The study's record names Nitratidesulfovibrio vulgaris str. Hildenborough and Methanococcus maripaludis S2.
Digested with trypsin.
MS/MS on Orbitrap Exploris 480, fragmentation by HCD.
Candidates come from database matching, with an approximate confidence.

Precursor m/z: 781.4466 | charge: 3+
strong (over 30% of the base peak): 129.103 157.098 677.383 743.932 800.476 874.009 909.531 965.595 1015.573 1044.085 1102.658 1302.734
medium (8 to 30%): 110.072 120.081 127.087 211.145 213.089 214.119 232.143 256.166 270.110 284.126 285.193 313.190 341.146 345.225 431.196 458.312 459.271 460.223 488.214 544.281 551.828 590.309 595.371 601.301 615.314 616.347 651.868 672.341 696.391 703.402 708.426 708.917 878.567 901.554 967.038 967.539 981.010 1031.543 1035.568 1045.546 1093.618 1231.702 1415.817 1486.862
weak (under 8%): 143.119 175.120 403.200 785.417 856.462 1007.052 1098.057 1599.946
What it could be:
  GVVGPDAFIALAEHSGLIHLLGR [high]
Monoisotopic mass: 2341.2906 Da | Intensity explained: 80% | Bond coverage: 19 of 22 | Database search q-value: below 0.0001 | Protein match: Sensory box/GGDEF domain/EAL domain protein (DVU_3064, Q726P2) | Protein positions: 368-390 | Organism: Nitratidesulfovibrio vulgaris | Neutral mass: 2341.318 Da | Order not shown by the fragments: G1-V2, G16-I18
Ions assigned: 110.07: Imm-H; 120.08: Imm-F; 129.10: a2; 157.10: b2; 175.12: y1; 213.09: internal PD; 232.14: y2; 256.17: b3; 270.11: internal GPD; 284.13: internal PDA; 285.19: a4; 313.19: b4; 341.15: internal GPDA; 345.23: y3; 431.20: internal PDAF; 458.31: y4; 544.28: internal PDAFI; 551.83: y10^2+; 595.37: y5; 615.31: internal PDAFIA; 616.35: y11^2+; 651.87: y12^2+; 696.39: y20^3+; 743.93: y14^2+; 800.48: y15^2+; 856.46: b9; 874.01: y16^2+; 878.57: y8; 909.53: y17^2+; 965.60: y9; 967.04: y18^2+; 967.54: y18^2+ isotope; 1007.05: y19-17^2+; 1015.57: y19^2+; 1035.57: y20-17^2+; 1044.09: y20^2+; 1093.62: y21^2+; 1102.66: y10; 1231.70: y11; 1302.73: y12; 1415.82: y13; 1486.86: y14; 1599.95: y15